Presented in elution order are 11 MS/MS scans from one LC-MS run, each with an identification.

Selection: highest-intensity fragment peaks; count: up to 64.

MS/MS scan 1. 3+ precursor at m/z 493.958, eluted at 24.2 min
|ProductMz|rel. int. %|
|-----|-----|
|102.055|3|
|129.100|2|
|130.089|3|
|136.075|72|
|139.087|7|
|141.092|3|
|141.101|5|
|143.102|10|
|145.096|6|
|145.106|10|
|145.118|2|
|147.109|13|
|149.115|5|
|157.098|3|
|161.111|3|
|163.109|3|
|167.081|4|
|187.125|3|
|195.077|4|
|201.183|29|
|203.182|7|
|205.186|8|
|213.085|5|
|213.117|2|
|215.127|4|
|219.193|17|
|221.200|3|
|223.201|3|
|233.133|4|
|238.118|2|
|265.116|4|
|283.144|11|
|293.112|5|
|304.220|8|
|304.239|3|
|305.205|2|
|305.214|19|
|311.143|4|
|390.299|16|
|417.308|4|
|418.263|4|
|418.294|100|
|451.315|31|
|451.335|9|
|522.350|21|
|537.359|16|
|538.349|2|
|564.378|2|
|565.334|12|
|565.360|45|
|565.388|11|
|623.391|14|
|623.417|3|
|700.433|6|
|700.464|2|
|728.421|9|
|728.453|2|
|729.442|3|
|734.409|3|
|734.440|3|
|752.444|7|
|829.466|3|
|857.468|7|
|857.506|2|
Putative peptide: [iTRAQ8plex]-IFYETAK[iTRAQ8plex]
Estimated probability: 0.99
Cleavages seen: 6 of 6; Source protein: S-methyl-5'-thioadenosine phosphorylase (mtnP, A0A097QS34); Organism: Thermococcus eurythermalis; Order not fixed by the main ion series: none
Peak identities: 451.315 -> y1, 522.350 -> y2, 623.391 -> y3, 752.444 -> y4, 418.294 -> b1, 565.360 -> b2, 728.421 -> b3, 857.468 -> b4, 390.299 -> a1, 537.359 -> a2, 700.433 -> a3, 829.466 -> a4, 265.116 -> int(YE-CO), 293.112 -> int(YE), 102.055 -> imm. E, 136.075 -> imm. Y, 305.214 -> cleaved tag

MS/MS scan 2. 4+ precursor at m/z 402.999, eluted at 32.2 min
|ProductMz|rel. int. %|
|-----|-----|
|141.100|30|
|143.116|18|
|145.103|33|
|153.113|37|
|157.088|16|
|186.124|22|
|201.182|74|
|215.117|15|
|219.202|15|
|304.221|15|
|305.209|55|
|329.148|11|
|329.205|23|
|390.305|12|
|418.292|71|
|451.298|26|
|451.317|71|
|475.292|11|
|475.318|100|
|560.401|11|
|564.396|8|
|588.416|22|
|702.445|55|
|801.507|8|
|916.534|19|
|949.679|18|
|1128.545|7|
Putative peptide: [iTRAQ8plex]-LGINVDEIK[iTRAQ8plex]
Estimated probability: 0.99
Cleavages seen: 7 of 8; Source protein: Chromosome partition protein Smc (smc, A0A097QW45); Organism: Thermococcus eurythermalis; Order not fixed by the main ion series: I3-N4
Peak identities: 451.317 -> y1, 564.396 -> y2, 418.292 -> b1, 475.318 -> b2, 702.445 -> b4, 801.507 -> b5, 916.534 -> b6, 390.305 -> a1, 560.401 -> a3, 329.148 -> int(NVD), 305.209 -> cleaved tag

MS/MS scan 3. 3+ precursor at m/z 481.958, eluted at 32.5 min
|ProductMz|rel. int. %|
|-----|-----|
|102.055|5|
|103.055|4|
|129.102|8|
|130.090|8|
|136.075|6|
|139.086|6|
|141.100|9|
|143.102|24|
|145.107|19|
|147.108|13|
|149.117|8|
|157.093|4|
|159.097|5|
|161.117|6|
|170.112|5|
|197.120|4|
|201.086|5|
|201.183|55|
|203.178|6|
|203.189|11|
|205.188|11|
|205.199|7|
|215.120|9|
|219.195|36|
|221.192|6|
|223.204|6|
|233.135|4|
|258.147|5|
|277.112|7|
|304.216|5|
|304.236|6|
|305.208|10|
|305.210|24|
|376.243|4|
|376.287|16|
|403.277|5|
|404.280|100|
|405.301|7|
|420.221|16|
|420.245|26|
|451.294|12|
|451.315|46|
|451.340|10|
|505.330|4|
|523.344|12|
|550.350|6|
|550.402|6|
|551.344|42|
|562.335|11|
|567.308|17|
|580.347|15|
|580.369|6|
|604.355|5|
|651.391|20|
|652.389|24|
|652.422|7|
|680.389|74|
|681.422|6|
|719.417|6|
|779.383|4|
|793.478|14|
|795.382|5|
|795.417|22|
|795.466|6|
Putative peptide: [iTRAQ8plex]-VFEIAEK[iTRAQ8plex]
Estimated probability: 0.99
Cleavages seen: 6 of 6; Source protein: Aspartate aminotransferase (TEU_04640, A0A097QT89); Organism: Thermococcus eurythermalis; Order not fixed by the main ion series: none
Peak identities: 451.315 -> y1, 580.369 -> y2, 651.391 -> y3, 404.280 -> b1, 551.344 -> b2, 680.389 -> b3, 793.478 -> b4, 562.335 -> y2-H2O, 376.287 -> a1, 523.344 -> a2, 652.389 -> a3, 201.086 -> int(AE), 102.055 -> imm. E, 305.210 -> cleaved tag

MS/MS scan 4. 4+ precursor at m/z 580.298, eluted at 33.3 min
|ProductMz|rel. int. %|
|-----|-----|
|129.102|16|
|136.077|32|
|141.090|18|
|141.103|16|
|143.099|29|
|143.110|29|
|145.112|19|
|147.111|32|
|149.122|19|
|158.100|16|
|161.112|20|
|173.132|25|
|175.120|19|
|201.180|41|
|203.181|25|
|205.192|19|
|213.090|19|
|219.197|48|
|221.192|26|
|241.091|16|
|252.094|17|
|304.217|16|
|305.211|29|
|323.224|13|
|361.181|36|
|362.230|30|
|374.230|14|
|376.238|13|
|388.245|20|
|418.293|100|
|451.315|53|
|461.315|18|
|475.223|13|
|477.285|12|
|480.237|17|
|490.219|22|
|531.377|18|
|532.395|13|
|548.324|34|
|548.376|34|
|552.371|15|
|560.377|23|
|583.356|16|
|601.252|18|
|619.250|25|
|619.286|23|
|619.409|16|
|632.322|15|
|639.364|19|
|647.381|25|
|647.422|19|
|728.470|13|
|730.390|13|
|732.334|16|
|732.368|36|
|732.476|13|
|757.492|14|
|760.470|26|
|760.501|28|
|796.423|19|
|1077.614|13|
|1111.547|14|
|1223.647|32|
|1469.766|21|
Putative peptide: [iTRAQ8plex]-TAYRPWGSYTVLEEGER
Estimated probability: 0.90
Cleavages seen: 7 of 16; Source protein: mannose-1-phosphate guanylyltransferase (cpsB, A0A097QU66); Organism: Thermococcus eurythermalis; Order not fixed by the main ion series: T1-A2, Y3-S8, Y9-V11, G15-E16
Peak identities: 175.120 -> y1, 361.181 -> y3, 490.219 -> y4, 619.286 -> y5, 732.368 -> y6, 477.285 -> b2, 1223.647 -> b8, 601.252 -> y5-H2O, 1469.766 -> b10-H2O, 136.077 -> imm. Y, 305.211 -> cleaved tag

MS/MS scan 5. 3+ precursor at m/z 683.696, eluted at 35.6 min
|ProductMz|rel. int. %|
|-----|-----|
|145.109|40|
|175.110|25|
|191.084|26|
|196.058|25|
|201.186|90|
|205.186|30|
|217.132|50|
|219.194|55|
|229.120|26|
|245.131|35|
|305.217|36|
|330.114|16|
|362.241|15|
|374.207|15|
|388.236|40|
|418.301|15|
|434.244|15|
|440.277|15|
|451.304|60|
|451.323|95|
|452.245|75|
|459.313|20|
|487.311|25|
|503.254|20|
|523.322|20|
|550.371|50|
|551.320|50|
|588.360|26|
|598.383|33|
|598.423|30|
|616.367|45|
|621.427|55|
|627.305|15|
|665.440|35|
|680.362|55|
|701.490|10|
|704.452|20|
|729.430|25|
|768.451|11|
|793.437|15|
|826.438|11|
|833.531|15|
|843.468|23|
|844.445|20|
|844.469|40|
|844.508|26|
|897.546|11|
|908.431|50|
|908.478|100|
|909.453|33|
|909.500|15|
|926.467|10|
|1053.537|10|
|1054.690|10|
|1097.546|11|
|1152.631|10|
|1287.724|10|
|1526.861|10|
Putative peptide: [iTRAQ8plex]-M[Oxidation]VEIDPFEM[Oxidation]AVK[iTRAQ8plex]
Estimated probability: 0.99
Cleavages seen: 10 of 11; Source protein: Glutamate dehydrogenase (TEU_05665, A0A097QTR2); Organism: Thermococcus eurythermalis; Order not fixed by the main ion series: P6-F7
Peak identities: 451.323 -> y1, 550.371 -> y2, 621.427 -> y3, 768.451 -> y4, 452.245 -> b1, 551.320 -> b2, 680.362 -> b3, 793.437 -> b4, 908.478 -> b5, 1152.631 -> b7, 616.367 -> b3-CH4SO, 844.469 -> b5-CH4SO, 523.322 -> a2, 305.217 -> cleaved tag

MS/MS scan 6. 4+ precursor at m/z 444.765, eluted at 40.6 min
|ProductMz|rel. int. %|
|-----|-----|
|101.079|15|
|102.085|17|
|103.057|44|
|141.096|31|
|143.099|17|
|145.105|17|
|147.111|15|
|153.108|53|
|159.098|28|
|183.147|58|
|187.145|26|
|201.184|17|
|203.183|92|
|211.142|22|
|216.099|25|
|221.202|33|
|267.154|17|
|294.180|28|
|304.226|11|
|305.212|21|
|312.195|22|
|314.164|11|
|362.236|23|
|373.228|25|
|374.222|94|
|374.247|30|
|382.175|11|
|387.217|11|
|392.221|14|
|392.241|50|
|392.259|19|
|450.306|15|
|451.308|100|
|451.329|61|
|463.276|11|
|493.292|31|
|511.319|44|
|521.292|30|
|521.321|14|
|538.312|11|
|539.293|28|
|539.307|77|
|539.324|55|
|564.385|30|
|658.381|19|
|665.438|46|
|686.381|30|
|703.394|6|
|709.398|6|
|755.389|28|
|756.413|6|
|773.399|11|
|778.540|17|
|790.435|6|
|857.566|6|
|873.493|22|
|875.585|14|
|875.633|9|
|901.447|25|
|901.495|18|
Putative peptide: [iTRAQ8plex]-SFFSQPLTIK[iTRAQ8plex]
Estimated probability: 0.99
Cleavages seen: 9 of 9; Source protein: DNA ligase (lig, A0A097QRK5); Organism: Thermococcus eurythermalis; Order not fixed by the main ion series: none
Peak identities: 451.308 -> y1, 564.385 -> y2, 665.438 -> y3, 778.540 -> y4, 875.585 -> y5, 392.241 -> b1, 539.307 -> b2, 686.381 -> b3, 773.399 -> b4, 901.495 -> b5, 857.566 -> y5-H2O, 521.292 -> b2-H2O, 755.389 -> b4-H2O, 511.319 -> a2, 658.381 -> a3, 382.175 -> int(FFS), 305.212 -> cleaved tag

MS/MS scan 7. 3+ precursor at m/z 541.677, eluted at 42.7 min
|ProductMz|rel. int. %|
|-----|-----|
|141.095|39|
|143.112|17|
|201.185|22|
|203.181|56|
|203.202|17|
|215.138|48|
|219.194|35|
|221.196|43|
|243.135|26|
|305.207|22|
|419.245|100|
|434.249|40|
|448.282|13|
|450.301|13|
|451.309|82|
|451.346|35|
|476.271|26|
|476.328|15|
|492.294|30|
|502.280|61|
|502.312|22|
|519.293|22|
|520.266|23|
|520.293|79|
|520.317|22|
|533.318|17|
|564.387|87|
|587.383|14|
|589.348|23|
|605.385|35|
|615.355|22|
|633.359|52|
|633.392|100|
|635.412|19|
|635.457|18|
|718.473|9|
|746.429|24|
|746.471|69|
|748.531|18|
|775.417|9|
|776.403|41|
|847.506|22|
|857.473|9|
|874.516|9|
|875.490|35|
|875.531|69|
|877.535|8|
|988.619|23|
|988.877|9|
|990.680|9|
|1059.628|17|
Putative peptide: [iTRAQ8plex]-NTLIELAIK[iTRAQ8plex]
Estimated probability: 0.99
Cleavages seen: 8 of 8; Source protein: Large ribosomal subunit protein uL10 (rplP0, A0A097QTS8); Organism: Thermococcus eurythermalis; Order not fixed by the main ion series: none
Peak identities: 451.309 -> y1, 564.387 -> y2, 635.457 -> y3, 748.531 -> y4, 877.535 -> y5, 990.680 -> y6, 419.245 -> b1, 520.293 -> b2, 633.392 -> b3, 746.471 -> b4, 875.531 -> b5, 988.619 -> b6, 1059.628 -> b7, 502.280 -> b2-H2O, 615.355 -> b3-H2O, 857.473 -> b5-H2O, 492.294 -> a2, 605.385 -> a3, 718.473 -> a4, 215.138 -> int(TL), 243.135 -> int(IE)

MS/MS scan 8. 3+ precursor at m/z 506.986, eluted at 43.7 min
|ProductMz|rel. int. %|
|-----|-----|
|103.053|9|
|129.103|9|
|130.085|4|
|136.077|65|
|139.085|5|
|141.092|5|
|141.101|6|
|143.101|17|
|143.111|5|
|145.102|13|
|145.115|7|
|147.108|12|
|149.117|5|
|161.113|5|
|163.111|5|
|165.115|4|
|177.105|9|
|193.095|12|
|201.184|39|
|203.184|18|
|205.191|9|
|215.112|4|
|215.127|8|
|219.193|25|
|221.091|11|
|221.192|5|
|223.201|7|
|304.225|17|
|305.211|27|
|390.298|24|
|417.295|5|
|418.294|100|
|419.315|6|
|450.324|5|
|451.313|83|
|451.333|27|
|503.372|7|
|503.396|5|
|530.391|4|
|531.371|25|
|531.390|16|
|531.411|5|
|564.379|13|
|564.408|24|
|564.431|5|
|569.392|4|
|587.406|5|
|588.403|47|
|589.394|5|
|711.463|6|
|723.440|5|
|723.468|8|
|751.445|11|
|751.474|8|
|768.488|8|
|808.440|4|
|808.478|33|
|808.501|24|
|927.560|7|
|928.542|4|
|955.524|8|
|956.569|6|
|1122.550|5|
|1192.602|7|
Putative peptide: [iTRAQ8plex]-LIGYGFIK[iTRAQ8plex]
Estimated probability: 0.99
Cleavages seen: 7 of 7; Source protein: Translation initiation factor 2 subunit gamma (eif2g, A0A097QT38); Organism: Thermococcus eurythermalis; Order not fixed by the main ion series: none
Peak identities: 451.313 -> y1, 564.408 -> y2, 711.463 -> y3, 768.488 -> y4, 418.294 -> b1, 531.390 -> b2, 588.403 -> b3, 751.474 -> b4, 808.478 -> b5, 955.524 -> b6, 390.298 -> a1, 503.396 -> a2, 723.468 -> a4, 927.560 -> a6, 193.095 -> int(GY-CO), 221.091 -> int(GY), 136.077 -> imm. Y, 305.211 -> cleaved tag

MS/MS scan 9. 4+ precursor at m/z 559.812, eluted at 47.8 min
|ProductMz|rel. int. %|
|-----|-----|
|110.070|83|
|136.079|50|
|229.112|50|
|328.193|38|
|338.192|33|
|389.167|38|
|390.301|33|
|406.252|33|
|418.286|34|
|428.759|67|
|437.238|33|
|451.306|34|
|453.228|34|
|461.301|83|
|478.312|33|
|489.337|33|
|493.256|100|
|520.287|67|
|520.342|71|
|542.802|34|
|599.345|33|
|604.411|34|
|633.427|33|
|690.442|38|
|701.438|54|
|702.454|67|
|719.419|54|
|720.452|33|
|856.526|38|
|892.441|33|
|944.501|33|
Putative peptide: [iTRAQ8plex]-TLLSHVELIDQVM[Oxidation]VYR
Estimated probability: 0.90
Cleavages seen: 7 of 15; Source protein: DNA-directed RNA polymerase subunit Rpo10 (rpo10, A0A097QTK2); Organism: Thermococcus eurythermalis; Order not fixed by the main ion series: L2-H5, I9-M13, Y15-R16
Peak identities: 338.192 -> y2, 437.238 -> y3, 406.252 -> b1, 856.526 -> b5, 428.759 -> b5++, 478.312 -> b6++, 542.802 -> b7++, 599.345 -> b8++, 520.287 -> y4-CH4SO, 701.438 -> b4-H2O, 604.411 -> a3, 110.070 -> imm. H

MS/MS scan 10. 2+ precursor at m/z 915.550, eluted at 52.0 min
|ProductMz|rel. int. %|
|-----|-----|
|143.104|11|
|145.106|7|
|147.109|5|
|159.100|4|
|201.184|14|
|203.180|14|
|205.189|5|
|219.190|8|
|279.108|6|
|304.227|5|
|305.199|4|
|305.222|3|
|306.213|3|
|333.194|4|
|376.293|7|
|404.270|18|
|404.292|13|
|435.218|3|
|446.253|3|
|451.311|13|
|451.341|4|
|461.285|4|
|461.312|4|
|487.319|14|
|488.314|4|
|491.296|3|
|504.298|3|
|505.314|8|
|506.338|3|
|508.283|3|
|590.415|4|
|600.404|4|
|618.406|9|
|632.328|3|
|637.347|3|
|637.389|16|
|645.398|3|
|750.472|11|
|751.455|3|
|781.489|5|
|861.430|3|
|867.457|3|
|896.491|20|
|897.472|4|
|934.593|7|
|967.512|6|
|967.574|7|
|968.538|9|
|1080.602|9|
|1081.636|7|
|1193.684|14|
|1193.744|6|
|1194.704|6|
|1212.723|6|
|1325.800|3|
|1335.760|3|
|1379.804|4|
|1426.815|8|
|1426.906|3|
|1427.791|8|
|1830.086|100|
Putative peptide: [iTRAQ8plex]-VTIYDAIIWK[iTRAQ8plex]
Estimated probability: 0.99
Cleavages seen: 9 of 9; Source protein: S-layer protein (TEU_07190, A0A097QUH3); Organism: Thermococcus eurythermalis; Order not fixed by the main ion series: none
Peak identities: 451.311 -> y1, 637.389 -> y2, 750.472 -> y3, 934.593 -> y5, 1212.723 -> y7, 1325.800 -> y8, 1426.815 -> y9, 404.270 -> b1, 505.314 -> b2, 618.406 -> b3, 781.489 -> b4, 896.491 -> b5, 967.512 -> b6, 1080.602 -> b7, 1193.684 -> b8, 1379.804 -> b9, 1194.704 -> y7-H2O, 487.319 -> b2-H2O, 600.404 -> b3-H2O, 376.293 -> a1, 590.415 -> a3, 1830.086 -> precursor, 488.314 -> b2-H2O 13C

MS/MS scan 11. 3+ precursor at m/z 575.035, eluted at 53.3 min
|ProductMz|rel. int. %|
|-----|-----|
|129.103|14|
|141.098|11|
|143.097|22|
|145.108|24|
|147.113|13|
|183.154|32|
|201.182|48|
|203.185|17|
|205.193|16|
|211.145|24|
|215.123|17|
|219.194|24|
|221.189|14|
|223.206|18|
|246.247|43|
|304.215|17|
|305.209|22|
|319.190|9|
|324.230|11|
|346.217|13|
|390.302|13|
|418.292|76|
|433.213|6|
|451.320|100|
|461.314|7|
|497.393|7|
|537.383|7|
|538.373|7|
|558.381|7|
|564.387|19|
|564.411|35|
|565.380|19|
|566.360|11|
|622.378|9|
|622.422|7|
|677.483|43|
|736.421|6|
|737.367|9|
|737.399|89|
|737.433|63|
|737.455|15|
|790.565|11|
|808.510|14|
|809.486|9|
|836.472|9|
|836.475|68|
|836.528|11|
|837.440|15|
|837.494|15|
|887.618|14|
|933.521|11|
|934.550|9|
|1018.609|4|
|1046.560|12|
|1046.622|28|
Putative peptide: [iTRAQ8plex]-LFGDVPLLLK[iTRAQ8plex]
Estimated probability: 0.99
Cleavages seen: 9 of 9; Source protein: AP endonuclease (TEU_07355, A0A097QUK3); Organism: Thermococcus eurythermalis; Order not fixed by the main ion series: none
Peak identities: 451.320 -> y1, 564.411 -> y2, 677.483 -> y3, 790.565 -> y4, 887.618 -> y5, 418.292 -> b1, 565.380 -> b2, 622.378 -> b3, 737.399 -> b4, 836.475 -> b5, 933.521 -> b6, 1046.622 -> b7, 390.302 -> a1, 537.383 -> a2, 1018.609 -> a7, 211.145 -> int(PL), 324.230 -> int(PLL), 305.209 -> cleaved tag

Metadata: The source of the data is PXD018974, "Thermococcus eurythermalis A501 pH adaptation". Sample from Thermococcus eurythermalis. The proteome of the piezophilic hyperthermophilic archaeon Thermococcus eurythermalis A501 was profiled to study cross-stress adaptation. This dataset covers pH adaptation: cells grown at low pH (pH 4) or high pH (pH 9), compared with optimal conditions (85°C, pH 7, 2.3% NaCl), with four replicate cultures per condition quantified by 8-plex iTRAQ. Cells lysed in urea/thiourea/CHAPS buffer, reduced, alkylated and acetone-precipitated; trypsin digest; 8-plex iTRAQ labelling; SCX fractionation into 20 fractions; nano-LC C18 reversed-phase, TripleTOF 5600, IDA positive mode. Sample conditions: strain: A501; material: cells; medium: Thermococcales rich medium; time: mid-exponential phase; mixed conditions: pH 4, pH 7 (control), pH 9; genome: CP008887-CP008888. The digest was prepared with trypsin. Data were collected on TripleTOF 5600.